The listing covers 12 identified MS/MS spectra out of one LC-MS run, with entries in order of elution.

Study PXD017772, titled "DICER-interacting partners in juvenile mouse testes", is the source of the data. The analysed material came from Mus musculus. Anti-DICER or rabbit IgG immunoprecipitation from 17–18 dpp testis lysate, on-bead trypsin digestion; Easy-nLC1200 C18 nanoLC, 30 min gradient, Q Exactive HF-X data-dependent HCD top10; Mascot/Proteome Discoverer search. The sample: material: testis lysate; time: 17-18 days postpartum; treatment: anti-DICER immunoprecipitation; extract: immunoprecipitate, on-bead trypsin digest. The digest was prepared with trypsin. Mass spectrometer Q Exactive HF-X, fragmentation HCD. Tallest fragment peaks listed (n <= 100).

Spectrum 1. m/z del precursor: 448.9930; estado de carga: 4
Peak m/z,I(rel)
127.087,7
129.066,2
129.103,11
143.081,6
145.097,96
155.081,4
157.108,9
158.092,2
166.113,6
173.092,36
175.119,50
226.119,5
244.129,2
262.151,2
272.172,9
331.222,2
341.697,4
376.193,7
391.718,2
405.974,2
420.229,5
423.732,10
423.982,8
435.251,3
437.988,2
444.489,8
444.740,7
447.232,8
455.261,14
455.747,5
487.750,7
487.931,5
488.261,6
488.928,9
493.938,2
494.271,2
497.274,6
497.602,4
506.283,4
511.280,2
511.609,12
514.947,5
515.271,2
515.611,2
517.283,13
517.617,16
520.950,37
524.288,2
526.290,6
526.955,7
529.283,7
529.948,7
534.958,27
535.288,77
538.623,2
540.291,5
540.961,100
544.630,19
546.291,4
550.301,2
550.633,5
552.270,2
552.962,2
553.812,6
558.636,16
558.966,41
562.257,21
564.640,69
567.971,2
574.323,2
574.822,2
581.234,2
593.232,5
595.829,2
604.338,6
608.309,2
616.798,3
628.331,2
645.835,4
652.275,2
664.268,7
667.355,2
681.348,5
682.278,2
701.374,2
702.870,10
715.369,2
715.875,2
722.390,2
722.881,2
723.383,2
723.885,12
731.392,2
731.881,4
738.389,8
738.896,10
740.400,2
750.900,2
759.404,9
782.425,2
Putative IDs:
- TAAADRTPARPQPERR, 0.98
Formula: C73H125N29O24; Explained intensity: 49%; Bonds covered: 10 of 15; From protein: H1.10 linker histone (H1f10, A0A991ENW0); Protein's organism: Mus musculus; Observed mass: 1791.943 Da
Fragment ions:
| m/z | ion |
|---|---|
| 143.081 | int(AA) |
| 145.097 | a2 |
| 155.081 | b2-H2O |
| 157.108 | y1-H2O |
| 158.092 | y1-NH3 |
| 166.113 | y2++ |
| 173.092 | b2 |
| 175.119 | y1 |
| 226.119 | b3-H2O |
| 244.129 | b3 |
| 331.222 | y2 |
| 391.718 | y6++ |
| 405.974 | y14++++ |
| 423.732 | y15++++ |
| 423.982 | y15++++ iso1 |
| 444.489 | precursor-H2O++++ |
| 444.740 | precursor-NH3++++ |
| 455.261 | y11+++ |
| 517.283 | y13+++ |
| 517.617 | y13+++ iso1 |
| 540.291 | b15+++ |
| 540.961 | y14+++ |
| 546.291 | b11-NH3++ |
| 553.812 | y9++ |
| 564.640 | y15+++ |
| 595.829 | y10-NH3++ |
| 604.338 | y10++ |
| 667.355 | b13++ |
| 731.392 | y12-NH3++ |
| 731.881 | b14++ |
| 782.425 | y6 |

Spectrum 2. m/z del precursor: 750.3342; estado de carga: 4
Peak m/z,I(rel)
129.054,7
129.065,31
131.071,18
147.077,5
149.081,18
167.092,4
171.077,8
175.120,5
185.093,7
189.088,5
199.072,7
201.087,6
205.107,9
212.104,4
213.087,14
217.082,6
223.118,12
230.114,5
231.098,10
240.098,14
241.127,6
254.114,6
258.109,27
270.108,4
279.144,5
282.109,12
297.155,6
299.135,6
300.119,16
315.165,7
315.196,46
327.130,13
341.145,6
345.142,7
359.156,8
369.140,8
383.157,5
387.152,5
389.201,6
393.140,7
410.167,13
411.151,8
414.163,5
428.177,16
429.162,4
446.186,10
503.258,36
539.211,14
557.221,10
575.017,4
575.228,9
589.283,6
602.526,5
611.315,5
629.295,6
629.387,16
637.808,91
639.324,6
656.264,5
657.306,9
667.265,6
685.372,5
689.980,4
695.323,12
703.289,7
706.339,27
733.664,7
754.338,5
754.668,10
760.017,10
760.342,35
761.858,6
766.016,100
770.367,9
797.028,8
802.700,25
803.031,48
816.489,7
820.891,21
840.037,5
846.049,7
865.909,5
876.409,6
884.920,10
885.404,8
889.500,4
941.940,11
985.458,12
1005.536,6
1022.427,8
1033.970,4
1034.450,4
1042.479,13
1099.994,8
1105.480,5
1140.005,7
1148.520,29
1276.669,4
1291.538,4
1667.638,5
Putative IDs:
- GAESTEQPDNSNQTQHPGDSSSDGLRQR, 0.99
Formula: C116H184N42O52; Explained intensity: 62%; Bonds covered: 19 of 27; From protein: Homocysteine-responsive endoplasmic reticulum-resident ubiquitin-like domain member 1 protein (Herpud1, Q9JJK5); Protein's organism: Mus musculus; Observed mass: 2997.308 Da
Fragment ions:
| m/z | ion |
|---|---|
| 129.065 | b2 |
| 171.077 | int(ST-H2O) |
| 175.120 | y1 |
| 185.093 | int(PD-CO) |
| 189.088 | int(ST) |
| 199.072 | int(ES-H2O) |
| 201.087 | int(AE) |
| 213.087 | int(PD) |
| 217.082 | int(ES) |
| 230.114 | a3 |
| 231.098 | int(TE) |
| 240.098 | b3-H2O |
| 258.109 | b3 |
| 270.108 | int(PGD) |
| 315.196 | y5++ |
| 327.130 | b4-H2O |
| 341.145 | int(QPD) |
| 345.142 | b4 |
| 359.156 | int(TEQ) |
| 414.163 | int(PDNS) |
| 428.177 | b5-H2O |
| 446.186 | b5 |
| 503.258 | y9++ |
| 557.221 | b6-H2O |
| 575.228 | b6 |
| 589.283 | y11++ |
| 629.295 | y12-NH3++ |
| 629.387 | y5 |
| 637.808 | y12++ |
| 656.264 | int(PDNSNQ) |
| 657.306 | y18+++ |
| 695.323 | y19+++ |
| 703.289 | b7 |
| 706.339 | y13++ |
| 733.664 | y20+++ |
| 761.858 | y14-NH3++ |
| 766.016 | y21+++ |
| 770.367 | y14++ |
| 820.891 | y15++ |
| 876.409 | y16-NH3++ |
| 884.920 | y16++ |
| 885.404 | y24+++ |
| 941.940 | y17++ |
| 985.458 | y18++ |
| 1033.970 | y19-NH3++ |
| 1042.479 | y19++ |
| 1099.994 | y20++ |
| 1140.005 | y21-NH3++ |
| 1148.520 | y21++ |

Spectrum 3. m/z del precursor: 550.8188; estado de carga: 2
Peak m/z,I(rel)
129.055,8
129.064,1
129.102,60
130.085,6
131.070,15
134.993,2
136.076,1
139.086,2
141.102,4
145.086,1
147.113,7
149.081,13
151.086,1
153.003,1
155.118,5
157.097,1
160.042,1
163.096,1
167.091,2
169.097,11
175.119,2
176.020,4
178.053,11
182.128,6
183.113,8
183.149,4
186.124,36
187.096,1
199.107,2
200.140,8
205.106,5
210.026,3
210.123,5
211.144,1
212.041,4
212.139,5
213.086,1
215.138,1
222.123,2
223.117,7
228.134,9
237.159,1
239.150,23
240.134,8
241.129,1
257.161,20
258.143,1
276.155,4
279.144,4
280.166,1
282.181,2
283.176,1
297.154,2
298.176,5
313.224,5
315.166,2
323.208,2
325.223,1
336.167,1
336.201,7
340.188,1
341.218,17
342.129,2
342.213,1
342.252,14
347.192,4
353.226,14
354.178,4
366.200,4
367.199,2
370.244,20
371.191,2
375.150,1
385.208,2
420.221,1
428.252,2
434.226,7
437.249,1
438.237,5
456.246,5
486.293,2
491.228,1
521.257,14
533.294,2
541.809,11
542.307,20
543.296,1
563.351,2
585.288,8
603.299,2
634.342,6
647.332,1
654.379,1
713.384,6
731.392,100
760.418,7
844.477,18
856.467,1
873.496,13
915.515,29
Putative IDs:
- GKALPLSSAEK, 0.99
Formula: C48H85N13O16; Explained intensity: 66%; Bonds covered: 9 of 10; From protein: Endoribonuclease Dicer (Dicer1, Q8R418); Protein's organism: Mus musculus; Observed mass: 1099.623 Da
Fragment ions:
| m/z | ion |
|---|---|
| 129.102 | y1-H2O |
| 130.085 | y1-NH3 |
| 147.113 | y1 |
| 169.097 | b2-NH3 |
| 183.149 | int(LP-CO) |
| 186.124 | b2 |
| 200.140 | int(KA) |
| 211.144 | int(LP) |
| 239.150 | b3-H2O |
| 240.134 | b3-NH3 |
| 257.161 | b3 |
| 258.143 | y2-H2O |
| 276.155 | y2 |
| 280.166 | int(PLS-H2O) |
| 282.181 | b6-NH3++ |
| 298.176 | int(PLS) |
| 313.224 | int(KAL) |
| 342.252 | a4 |
| 347.192 | y3 |
| 366.200 | y7++ |
| 370.244 | b4 |
| 375.150 | int(SSAE) |
| 385.208 | int(PLSS) |
| 434.226 | y4 |
| 456.246 | int(PLSSA) |
| 521.257 | y5 |
| 541.809 | precursor-H2O++ |
| 542.307 | precursor-NH3++ |
| 563.351 | b6-NH3 |
| 585.288 | int(PLSSAE) |
| 634.342 | y6 |
| 713.384 | y7-H2O |
| 731.392 | y7 |
| 844.477 | y8 |
| 915.515 | y9 |

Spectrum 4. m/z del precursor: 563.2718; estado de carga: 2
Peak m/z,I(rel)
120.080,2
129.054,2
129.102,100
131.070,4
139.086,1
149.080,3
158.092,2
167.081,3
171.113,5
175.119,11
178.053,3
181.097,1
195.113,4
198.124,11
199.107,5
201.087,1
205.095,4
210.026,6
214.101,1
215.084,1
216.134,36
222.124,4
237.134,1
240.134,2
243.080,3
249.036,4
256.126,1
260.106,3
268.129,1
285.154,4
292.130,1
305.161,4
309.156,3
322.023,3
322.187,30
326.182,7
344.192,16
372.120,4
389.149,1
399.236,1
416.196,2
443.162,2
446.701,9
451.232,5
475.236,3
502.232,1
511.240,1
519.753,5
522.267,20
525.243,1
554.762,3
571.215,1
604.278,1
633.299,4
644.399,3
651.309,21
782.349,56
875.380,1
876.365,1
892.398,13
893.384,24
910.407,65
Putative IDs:
- SKQMEAEFR, 0.99
Formula: C47H76N14O16S; Explained intensity: 66%; Bonds covered: 8 of 8; From protein: Endoribonuclease Dicer (Dicer1, Q8R418); Protein's organism: Mus musculus; Observed mass: 1124.529 Da
Fragment ions:
| m/z | ion |
|---|---|
| 120.080 | immonium F |
| 158.092 | y1-NH3 |
| 175.119 | y1 |
| 198.124 | b2-H2O |
| 199.107 | b2-NH3 |
| 201.087 | int(EA) |
| 216.134 | b2 |
| 260.106 | int(QM) |
| 305.161 | y2-NH3 |
| 322.187 | y2 |
| 326.182 | b3-H2O |
| 344.192 | b3 |
| 389.149 | int(QME) |
| 446.701 | y7-H2O++ |
| 451.232 | y3 |
| 475.236 | b4 |
| 511.240 | y8-NH3++ |
| 519.753 | y8++ |
| 522.267 | y4 |
| 554.762 | precursor-NH3++ |
| 604.278 | b5 |
| 633.299 | y5-H2O |
| 651.309 | y5 |
| 782.349 | y6 |
| 892.398 | y7-H2O |
| 893.384 | y7-NH3 |
| 910.407 | y7 |

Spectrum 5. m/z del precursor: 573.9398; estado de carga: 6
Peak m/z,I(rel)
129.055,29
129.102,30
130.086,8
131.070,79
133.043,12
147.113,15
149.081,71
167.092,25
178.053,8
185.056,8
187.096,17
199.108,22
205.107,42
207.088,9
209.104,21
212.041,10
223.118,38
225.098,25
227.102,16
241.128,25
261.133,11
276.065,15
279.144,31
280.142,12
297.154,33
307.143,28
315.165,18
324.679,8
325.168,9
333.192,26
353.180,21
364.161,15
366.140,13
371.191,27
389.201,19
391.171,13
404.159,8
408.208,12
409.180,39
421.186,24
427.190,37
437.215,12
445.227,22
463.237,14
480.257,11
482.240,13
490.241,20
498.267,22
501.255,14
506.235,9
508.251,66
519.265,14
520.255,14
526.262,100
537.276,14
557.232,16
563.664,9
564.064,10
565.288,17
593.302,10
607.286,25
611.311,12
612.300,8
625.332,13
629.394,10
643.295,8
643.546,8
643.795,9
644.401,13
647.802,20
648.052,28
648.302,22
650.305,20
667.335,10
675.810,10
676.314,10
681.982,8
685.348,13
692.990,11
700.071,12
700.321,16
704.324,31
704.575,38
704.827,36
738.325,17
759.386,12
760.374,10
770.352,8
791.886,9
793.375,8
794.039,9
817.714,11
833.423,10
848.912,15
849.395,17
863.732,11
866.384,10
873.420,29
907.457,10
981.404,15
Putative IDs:
- HSTTVVPEHAAHQGATRPSLENHDQMSVNC[+57.0215]K, 0.99
Formula: C141H224N48O49S2; Explained intensity: 32%; Bonds covered: 16 of 30; From protein: Endoribonuclease Dicer (Dicer1, Q8R418); Protein's organism: Mus musculus; Observed mass: 3437.595 Da
Fragment ions:
| m/z | ion |
|---|---|
| 129.102 | y1-H2O |
| 130.086 | y1-NH3 |
| 133.043 | immonium C(cam) |
| 147.113 | y1 |
| 207.088 | b2-H2O |
| 225.098 | b2 |
| 280.142 | int(HAA) |
| 307.143 | y2 |
| 364.161 | int(PEH) |
| 389.201 | int(STTV) |
| 404.159 | y3-NH3 |
| 409.180 | b4-H2O |
| 421.186 | y3 |
| 427.190 | b4 |
| 498.267 | a5 |
| 506.235 | int(PEHAA) |
| 508.251 | b5-H2O |
| 520.255 | y4 |
| 526.262 | b5 |
| 607.286 | y5 |
| 625.332 | b6 |
| 643.295 | int(PEHAAH) |
| 681.982 | y18+++ |
| 738.325 | y6 |
| 770.352 | y20+++ |
| 794.039 | y21+++ |
| 817.714 | y22+++ |
| 833.423 | b8-H2O |
| 866.384 | y7 |
| 981.404 | y8 |

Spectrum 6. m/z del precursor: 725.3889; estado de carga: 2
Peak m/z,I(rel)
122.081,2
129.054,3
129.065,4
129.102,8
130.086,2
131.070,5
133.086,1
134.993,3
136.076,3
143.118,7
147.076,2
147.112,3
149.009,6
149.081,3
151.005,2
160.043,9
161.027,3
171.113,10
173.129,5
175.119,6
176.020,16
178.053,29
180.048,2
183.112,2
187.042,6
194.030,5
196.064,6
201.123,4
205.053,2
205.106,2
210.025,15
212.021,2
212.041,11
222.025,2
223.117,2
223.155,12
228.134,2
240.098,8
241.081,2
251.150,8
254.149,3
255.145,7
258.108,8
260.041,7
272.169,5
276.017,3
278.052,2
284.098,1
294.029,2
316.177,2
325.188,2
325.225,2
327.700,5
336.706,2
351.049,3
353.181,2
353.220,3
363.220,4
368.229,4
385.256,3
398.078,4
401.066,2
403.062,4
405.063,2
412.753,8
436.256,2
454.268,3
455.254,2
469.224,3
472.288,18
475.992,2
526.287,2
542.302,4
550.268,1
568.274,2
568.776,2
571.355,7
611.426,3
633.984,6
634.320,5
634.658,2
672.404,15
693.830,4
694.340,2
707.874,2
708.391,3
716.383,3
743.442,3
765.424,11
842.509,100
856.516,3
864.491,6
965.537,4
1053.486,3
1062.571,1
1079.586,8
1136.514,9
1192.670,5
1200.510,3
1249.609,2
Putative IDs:
- EQLNTVGLRYEK, 0.90
Formula: C63H104N18O21; Explained intensity: 13%; Bonds covered: 6 of 11; From protein: Serine/threonine-protein kinase TBK1 (Tbk1, Q9WUN2); Protein's organism: Mus musculus; Observed mass: 1448.763 Da
Fragment ions:
| m/z | ion |
|---|---|
| 129.102 | y1-H2O |
| 130.086 | y1-NH3 |
| 136.076 | immonium Y |
| 147.112 | y1 |
| 240.098 | b2-H2O |
| 241.081 | b2-NH3 |
| 258.108 | b2 |
| 353.181 | b3-H2O |
| 568.274 | b5-H2O |
| 716.383 | precursor-H2O++ |
| 765.424 | y6 |
| 864.491 | y7 |
| 965.537 | y8 |
| 1079.586 | y9 |
| 1192.670 | y10 |

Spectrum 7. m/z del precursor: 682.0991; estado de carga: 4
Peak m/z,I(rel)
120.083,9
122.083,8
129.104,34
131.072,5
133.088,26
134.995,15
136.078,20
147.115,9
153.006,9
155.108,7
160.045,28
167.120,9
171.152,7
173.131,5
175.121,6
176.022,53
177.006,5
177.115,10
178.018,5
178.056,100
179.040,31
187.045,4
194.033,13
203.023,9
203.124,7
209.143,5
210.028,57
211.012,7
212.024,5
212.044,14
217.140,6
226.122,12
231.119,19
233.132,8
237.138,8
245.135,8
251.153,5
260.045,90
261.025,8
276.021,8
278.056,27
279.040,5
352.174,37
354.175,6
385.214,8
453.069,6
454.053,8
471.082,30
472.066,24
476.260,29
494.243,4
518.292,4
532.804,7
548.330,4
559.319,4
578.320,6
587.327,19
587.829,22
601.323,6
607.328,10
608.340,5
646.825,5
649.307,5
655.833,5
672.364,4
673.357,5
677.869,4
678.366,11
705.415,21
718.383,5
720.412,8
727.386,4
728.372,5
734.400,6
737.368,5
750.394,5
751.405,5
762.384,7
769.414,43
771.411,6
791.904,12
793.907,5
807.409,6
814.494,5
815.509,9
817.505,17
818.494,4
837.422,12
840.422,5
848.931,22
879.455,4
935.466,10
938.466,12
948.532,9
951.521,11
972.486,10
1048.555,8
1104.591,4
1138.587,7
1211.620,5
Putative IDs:
- HVQELAEQLYKNENPYPAVAM[+15.9949]HK, 0.90
Formula: C121H185N33O37S; Explained intensity: 20%; Bonds covered: 15 of 22; From protein: Myotubularin-related protein 5 (Sbf1, Q6ZPE2); Protein's organism: Mus musculus; Observed mass: 2724.367 Da
Fragment ions:
| m/z | ion |
|---|---|
| 129.104 | y1-H2O |
| 136.078 | immonium Y |
| 147.115 | y1 |
| 209.143 | a2 |
| 237.138 | b2 |
| 385.214 | y7++ |
| 494.243 | b4 |
| 601.323 | y5 |
| 607.328 | b5 |
| 672.364 | y6 |
| 678.366 | b6 |
| 705.415 | y7-CH4SO |
| 718.383 | b12-H2O++ |
| 727.386 | b12++ |
| 769.414 | y7 |
| 791.904 | b13++ |
| 807.409 | b7 |
| 840.422 | b14-NH3++ |
| 848.931 | b14++ |
| 935.466 | b8 |
| 1048.555 | b9 |
| 1211.620 | b10 |

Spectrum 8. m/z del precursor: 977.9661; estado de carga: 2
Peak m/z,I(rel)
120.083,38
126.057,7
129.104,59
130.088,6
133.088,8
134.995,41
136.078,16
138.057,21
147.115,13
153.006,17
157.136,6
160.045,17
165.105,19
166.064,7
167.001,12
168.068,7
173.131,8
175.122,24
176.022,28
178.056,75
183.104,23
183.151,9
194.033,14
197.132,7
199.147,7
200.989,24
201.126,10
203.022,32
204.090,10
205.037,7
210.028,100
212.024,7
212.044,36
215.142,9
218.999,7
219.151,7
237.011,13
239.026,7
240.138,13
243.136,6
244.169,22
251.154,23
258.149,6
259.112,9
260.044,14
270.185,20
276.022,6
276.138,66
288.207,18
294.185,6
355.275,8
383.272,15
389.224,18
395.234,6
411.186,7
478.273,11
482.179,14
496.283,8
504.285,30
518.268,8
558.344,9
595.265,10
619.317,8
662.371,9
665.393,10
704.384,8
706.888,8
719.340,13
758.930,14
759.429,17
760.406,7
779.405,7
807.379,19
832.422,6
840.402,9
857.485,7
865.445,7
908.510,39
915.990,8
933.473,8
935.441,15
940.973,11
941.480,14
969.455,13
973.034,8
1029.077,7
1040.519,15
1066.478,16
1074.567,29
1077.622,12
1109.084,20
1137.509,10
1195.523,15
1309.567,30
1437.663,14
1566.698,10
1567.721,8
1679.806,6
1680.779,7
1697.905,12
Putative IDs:
- FQLEKNEMQGMDSELR, 0.90
Formula: C81H131N23O29S2; Explained intensity: 24%; Bonds covered: 12 of 15; From protein: Endoribonuclease Dicer (Dicer1, Q8R418); Protein's organism: Mus musculus; Observed mass: 1953.918 Da
Fragment ions:
| m/z | ion |
|---|---|
| 120.083 | immonium F |
| 175.122 | y1 |
| 259.112 | b2-NH3 |
| 276.138 | b2 |
| 288.207 | y2 |
| 389.224 | b3 |
| 504.285 | y4 |
| 518.268 | b4 |
| 619.317 | y5 |
| 719.340 | y12++ |
| 760.406 | b6 |
| 807.379 | y7 |
| 840.402 | y14++ |
| 935.441 | y8 |
| 969.455 | precursor-NH3++ |
| 1066.478 | y9 |
| 1195.523 | y10 |
| 1309.567 | y11 |
| 1437.663 | y12 |
| 1566.698 | y13 |
| 1679.806 | y14 |

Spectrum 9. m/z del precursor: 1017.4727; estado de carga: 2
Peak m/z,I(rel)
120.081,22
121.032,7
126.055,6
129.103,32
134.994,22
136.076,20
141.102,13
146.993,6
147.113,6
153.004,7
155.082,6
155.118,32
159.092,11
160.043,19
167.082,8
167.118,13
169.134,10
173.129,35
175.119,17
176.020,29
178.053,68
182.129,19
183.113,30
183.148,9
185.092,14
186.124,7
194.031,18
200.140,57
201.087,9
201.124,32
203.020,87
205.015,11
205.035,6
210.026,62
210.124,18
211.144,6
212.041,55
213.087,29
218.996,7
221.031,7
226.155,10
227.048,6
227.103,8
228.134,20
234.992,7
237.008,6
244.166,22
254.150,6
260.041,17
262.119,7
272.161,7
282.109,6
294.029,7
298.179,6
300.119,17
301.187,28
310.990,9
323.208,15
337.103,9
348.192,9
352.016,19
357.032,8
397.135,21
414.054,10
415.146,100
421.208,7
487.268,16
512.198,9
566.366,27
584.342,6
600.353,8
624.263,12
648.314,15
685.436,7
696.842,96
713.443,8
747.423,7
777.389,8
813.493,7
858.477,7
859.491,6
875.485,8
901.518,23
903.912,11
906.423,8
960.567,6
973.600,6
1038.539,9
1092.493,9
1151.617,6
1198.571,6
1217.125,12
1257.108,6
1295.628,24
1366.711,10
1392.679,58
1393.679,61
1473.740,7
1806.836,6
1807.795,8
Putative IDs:
- QVPDSDPPC[+57.0215]YQFLWGPK, 0.99
Formula: C94H132N22O27S; Explained intensity: 40%; Bonds covered: 12 of 16; From protein: MCG1035416 (mCG_1035416, A0ABJ3HKR0); Protein's organism: Mus musculus; Observed mass: 2032.931 Da
Fragment ions:
| m/z | ion |
|---|---|
| 120.081 | immonium F |
| 129.103 | y1-H2O |
| 136.076 | immonium Y |
| 147.113 | y1 |
| 159.092 | immonium W |
| 200.140 | a2 |
| 210.124 | b2-H2O |
| 226.155 | y2-H2O |
| 228.134 | b2 |
| 244.166 | y2 |
| 282.109 | int(PDS-H2O) |
| 300.119 | int(PDS) |
| 301.187 | y3 |
| 415.146 | int(PDSD) |
| 487.268 | y4 |
| 512.198 | int(PDSDP) |
| 600.353 | y5 |
| 624.263 | b6-H2O |
| 648.314 | y10++ |
| 696.842 | y11++ |
| 747.423 | y6 |
| 875.485 | y7 |
| 903.912 | y15++ |
| 1038.539 | y8 |
| 1198.571 | y9 |
| 1295.628 | y10 |
| 1392.679 | y11 |
| 1393.679 | y11 iso1 |

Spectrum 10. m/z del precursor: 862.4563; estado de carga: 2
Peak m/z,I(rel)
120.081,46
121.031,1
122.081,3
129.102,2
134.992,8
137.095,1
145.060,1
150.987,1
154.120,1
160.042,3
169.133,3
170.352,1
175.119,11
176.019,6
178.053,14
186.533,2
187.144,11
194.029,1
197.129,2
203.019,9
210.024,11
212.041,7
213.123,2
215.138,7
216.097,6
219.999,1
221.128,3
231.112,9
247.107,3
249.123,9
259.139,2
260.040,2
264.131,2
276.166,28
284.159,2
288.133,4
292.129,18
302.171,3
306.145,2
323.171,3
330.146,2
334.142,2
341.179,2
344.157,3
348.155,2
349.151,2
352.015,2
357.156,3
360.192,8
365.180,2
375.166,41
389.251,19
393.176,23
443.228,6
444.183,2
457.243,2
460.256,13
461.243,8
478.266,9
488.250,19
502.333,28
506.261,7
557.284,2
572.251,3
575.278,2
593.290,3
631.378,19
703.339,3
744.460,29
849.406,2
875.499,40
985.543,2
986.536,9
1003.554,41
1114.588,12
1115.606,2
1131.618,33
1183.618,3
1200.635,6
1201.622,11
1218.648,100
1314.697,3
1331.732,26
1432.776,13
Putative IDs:
- SGFTLSQQMLELITR, 0.99
Formula: C75H126N20O24S; Explained intensity: 82%; Bonds covered: 13 of 14; From protein: Endoribonuclease Dicer (Dicer1, Q8R418); Protein's organism: Mus musculus; Observed mass: 1722.898 Da
Fragment ions:
| m/z | ion |
|---|---|
| 120.081 | immonium F |
| 145.060 | b2 |
| 175.119 | y1 |
| 187.144 | int(TL-CO) |
| 197.129 | int(TL-H2O) |
| 215.138 | int(TL) |
| 216.097 | int(SQ) |
| 221.128 | int(FT-CO) |
| 231.112 | int(FT-H2O) |
| 249.123 | int(FT) |
| 259.139 | y2-NH3 |
| 264.131 | a3 |
| 276.166 | y2 |
| 284.159 | int(TLS-H2O) |
| 288.133 | int(GFT-H2O) |
| 292.129 | b3 |
| 302.171 | int(TLS) |
| 306.145 | int(GFT) |
| 344.157 | int(SQQ) |
| 365.180 | a4 |
| 375.166 | b4-H2O |
| 389.251 | y3 |
| 393.176 | b4 |
| 457.243 | int(LSQQ) |
| 478.266 | a5 |
| 488.250 | b5-H2O |
| 502.333 | y4 |
| 506.261 | b5 |
| 575.278 | b6-H2O |
| 593.290 | b6 |
| 631.378 | y5 |
| 703.339 | b7-H2O |
| 744.460 | y6 |
| 849.406 | b8 |
| 875.499 | y7 |
| 985.543 | y8-H2O |
| 986.536 | y8-NH3 |
| 1003.554 | y8 |
| 1114.588 | y9-NH3 |
| 1131.618 | y9 |
| 1200.635 | y10-H2O |
| 1201.622 | y10-NH3 |
| 1218.648 | y10 |
| 1314.697 | y11-NH3 |
| 1331.732 | y11 |
| 1432.776 | y12 |

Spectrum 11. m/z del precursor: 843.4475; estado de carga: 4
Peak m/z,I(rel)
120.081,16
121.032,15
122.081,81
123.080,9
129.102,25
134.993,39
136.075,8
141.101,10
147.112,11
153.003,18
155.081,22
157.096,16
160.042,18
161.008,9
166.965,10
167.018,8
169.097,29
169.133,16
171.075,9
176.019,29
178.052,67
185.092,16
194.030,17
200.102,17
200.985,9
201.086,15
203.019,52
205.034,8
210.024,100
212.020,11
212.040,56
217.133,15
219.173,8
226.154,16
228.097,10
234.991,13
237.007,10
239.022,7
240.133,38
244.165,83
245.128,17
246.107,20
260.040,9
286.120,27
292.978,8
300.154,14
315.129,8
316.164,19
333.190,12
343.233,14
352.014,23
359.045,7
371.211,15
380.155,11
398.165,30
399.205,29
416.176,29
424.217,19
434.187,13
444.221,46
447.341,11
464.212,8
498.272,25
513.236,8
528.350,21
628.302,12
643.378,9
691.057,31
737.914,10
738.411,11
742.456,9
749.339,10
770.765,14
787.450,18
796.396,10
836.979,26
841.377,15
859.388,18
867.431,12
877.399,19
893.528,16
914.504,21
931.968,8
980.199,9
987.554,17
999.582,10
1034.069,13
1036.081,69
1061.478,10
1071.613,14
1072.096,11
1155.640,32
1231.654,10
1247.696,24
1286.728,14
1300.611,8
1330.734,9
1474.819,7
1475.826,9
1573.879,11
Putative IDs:
- SGTSTPFAQPSPAAPGMLVVTNFLEKVDGKVPK, 0.99
Formula: C152H244N38O46S; Explained intensity: 45%; Bonds covered: 20 of 32; From protein: ATPase family gene 2 protein homolog A (Afg2a, Q3UMC0); Protein's organism: Mus musculus; Observed mass: 3369.761 Da
Fragment ions:
| m/z | ion |
|---|---|
| 120.081 | immonium F |
| 129.102 | y1-H2O |
| 147.112 | y1 |
| 226.154 | y2-H2O |
| 228.097 | b3-H2O |
| 240.133 | int(PAA) |
| 244.165 | y2 |
| 246.107 | b3 |
| 286.120 | int(PGM) |
| 315.129 | b4-H2O |
| 316.164 | int(PFA) |
| 343.233 | y3 |
| 399.205 | int(PGML) |
| 416.176 | b5-H2O |
| 424.217 | int(PSPAA) |
| 434.187 | b5 |
| 444.221 | int(PFAQ) |
| 498.272 | int(PGMLV) |
| 513.236 | b6-H2O |
| 528.350 | y5 |
| 628.302 | int(PFAQPS) |
| 643.378 | y6 |
| 691.057 | y19+++ |
| 737.914 | y13++ |
| 738.411 | y21+++ |
| 742.456 | y7 |
| 749.339 | b8 |
| 770.765 | y22+++ |
| 787.450 | y14++ |
| 836.979 | y15++ |
| 859.388 | b9-H2O |
| 877.399 | b9 |
| 893.528 | y16++ |
| 987.554 | y18++ |
| 999.582 | y9 |
| 1036.081 | y19++ |
| 1061.478 | b11 |
| 1071.613 | y20++ |
| 1155.640 | y22++ |
| 1247.696 | y24++ |
| 1300.611 | b14 |
| 1474.819 | y13 |
| 1475.826 | y13 iso1 |
| 1573.879 | y14 |

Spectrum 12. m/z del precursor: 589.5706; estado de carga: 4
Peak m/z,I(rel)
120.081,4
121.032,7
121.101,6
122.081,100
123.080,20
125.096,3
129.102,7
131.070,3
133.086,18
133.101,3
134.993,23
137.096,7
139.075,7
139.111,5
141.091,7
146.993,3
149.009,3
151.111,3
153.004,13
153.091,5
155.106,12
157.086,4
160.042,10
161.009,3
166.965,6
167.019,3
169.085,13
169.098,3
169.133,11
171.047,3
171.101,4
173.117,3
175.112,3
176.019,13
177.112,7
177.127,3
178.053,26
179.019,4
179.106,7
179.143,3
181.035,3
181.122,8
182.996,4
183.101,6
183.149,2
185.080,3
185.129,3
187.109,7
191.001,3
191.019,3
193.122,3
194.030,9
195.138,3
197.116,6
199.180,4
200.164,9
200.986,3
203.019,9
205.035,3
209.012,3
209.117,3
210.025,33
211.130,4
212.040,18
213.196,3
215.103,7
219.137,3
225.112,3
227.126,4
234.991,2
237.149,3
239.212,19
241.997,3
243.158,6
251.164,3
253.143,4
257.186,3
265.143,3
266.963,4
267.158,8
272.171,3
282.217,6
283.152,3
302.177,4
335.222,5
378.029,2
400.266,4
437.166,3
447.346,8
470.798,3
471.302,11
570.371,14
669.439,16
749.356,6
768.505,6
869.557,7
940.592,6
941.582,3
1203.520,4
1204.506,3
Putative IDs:
- VDGDALMKDVEEIATVVVAKPR, 0.90
Formula: C102H175N27O34S; Explained intensity: 12%; Bonds covered: 9 of 21; From protein: Protein LLP homolog (Llph, Q9D945); Protein's organism: Mus musculus; Observed mass: 2354.253 Da
Fragment ions:
| m/z | ion |
|---|---|
| 187.109 | a2 |
| 215.103 | b2 |
| 272.171 | y2 |
| 335.222 | y6++ |
| 400.266 | y3 |
| 470.798 | y9++ |
| 471.302 | y4 |
| 570.371 | y5 |
| 669.439 | y6 |
| 768.505 | y7 |
| 869.557 | y8 |
| 940.592 | y9 |